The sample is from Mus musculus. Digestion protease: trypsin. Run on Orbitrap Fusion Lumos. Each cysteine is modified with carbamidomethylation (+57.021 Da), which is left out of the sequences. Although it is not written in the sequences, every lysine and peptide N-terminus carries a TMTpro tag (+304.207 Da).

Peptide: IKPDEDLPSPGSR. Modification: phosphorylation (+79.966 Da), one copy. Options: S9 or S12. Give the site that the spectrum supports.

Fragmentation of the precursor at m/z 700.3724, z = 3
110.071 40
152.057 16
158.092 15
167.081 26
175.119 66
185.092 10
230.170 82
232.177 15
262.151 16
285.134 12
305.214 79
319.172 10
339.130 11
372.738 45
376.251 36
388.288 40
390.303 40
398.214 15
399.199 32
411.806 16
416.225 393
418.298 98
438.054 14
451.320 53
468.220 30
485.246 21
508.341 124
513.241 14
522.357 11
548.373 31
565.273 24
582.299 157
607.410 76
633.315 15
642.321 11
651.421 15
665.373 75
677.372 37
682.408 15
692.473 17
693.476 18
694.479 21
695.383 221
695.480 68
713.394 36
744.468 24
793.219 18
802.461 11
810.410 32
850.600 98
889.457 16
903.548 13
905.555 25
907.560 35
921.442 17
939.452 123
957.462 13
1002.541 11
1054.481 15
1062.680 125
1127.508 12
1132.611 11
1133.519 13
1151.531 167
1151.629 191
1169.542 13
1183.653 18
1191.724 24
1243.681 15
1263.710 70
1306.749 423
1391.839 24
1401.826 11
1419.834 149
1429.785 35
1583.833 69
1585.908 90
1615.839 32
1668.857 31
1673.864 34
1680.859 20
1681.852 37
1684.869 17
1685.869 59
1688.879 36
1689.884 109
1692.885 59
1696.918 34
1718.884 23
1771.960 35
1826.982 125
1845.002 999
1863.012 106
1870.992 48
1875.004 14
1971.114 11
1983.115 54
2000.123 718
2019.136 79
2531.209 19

Supporting ion data: y2 at 262.151, y3 at 319.172 and y4 at 416.225. Fit: S9, not S12. Assigned site S9: IKPDEDLPS(ph)PGSR.

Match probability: 99%
Interpreted peaks:
175.119 y1
262.151 y2
319.172 y3
416.225 y4
418.298 b1
850.600 b2
1062.680 b4
1191.724 b5
1306.749 b6
1419.834 b7
158.092 y1-17
398.214 y4-18
399.199 y4-17
485.246 y5-98
582.299 y6-98
695.383 y7-98
810.410 y8-98
939.452 y9-98
1054.481 y10-98
1151.531 y11-98
1583.833 y12-98
1401.826 b7-18
1585.908 b9-98
390.303 a1
1391.839 a7
305.214 intact tag